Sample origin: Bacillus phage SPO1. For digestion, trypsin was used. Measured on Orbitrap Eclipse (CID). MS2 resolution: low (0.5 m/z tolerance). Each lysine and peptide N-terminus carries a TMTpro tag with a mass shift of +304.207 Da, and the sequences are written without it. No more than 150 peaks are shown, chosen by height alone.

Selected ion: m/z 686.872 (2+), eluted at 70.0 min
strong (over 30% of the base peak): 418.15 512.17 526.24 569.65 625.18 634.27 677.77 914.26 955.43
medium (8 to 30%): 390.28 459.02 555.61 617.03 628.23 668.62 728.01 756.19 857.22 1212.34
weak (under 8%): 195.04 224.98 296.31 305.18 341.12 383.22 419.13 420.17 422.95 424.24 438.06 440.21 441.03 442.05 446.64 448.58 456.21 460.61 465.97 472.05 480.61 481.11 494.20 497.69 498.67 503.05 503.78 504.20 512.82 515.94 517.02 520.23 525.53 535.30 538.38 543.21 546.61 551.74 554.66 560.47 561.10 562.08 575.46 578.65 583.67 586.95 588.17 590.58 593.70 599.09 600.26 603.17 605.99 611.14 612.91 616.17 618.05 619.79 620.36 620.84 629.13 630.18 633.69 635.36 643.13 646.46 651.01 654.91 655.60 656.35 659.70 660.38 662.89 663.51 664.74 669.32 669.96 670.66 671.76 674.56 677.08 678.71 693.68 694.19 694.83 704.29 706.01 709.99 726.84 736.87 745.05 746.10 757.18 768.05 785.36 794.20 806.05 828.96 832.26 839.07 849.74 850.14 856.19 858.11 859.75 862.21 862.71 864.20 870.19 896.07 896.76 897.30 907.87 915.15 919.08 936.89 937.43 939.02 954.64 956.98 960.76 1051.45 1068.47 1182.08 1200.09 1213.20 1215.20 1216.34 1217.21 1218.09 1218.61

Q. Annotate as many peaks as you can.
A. 634.27 [b9++], 677.77 [parent-H2O++], 569.65 [b8++], 526.24 [b7++], 955.43 [y9], 418.15 [b1], 914.26 [b6], 756.19 [b4], 617.03 [y6], 628.23 [b3], 857.22 [b5], 459.02 [y4], 728.01 [y7-NH3], 390.28 [a1], 515.94 [y5], 915.15 [b6 M+1], 1051.45 [b7], 745.05 [y7], 629.13 [b3 M+1], 757.18 [b4 M+1], 441.03 [y4-H2O], 600.26 [a3], 419.13 [b1 M+1], 746.10 [y7 M+1], 618.05 [y6 M+1], 442.05 [y4-H2O M+1]

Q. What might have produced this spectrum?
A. LPIQTGHSES (prob. 0.99)

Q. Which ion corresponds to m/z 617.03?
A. m/z 617.03 is assigned as y6, that is, the last 6 residues (TGHSES), charge 1+.

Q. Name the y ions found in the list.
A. y4, y5, y6, y7 and y9.

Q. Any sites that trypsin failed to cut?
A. Count: 0.

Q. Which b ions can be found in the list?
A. b1, b3, b4, b5, b6, b7, b8 and b9.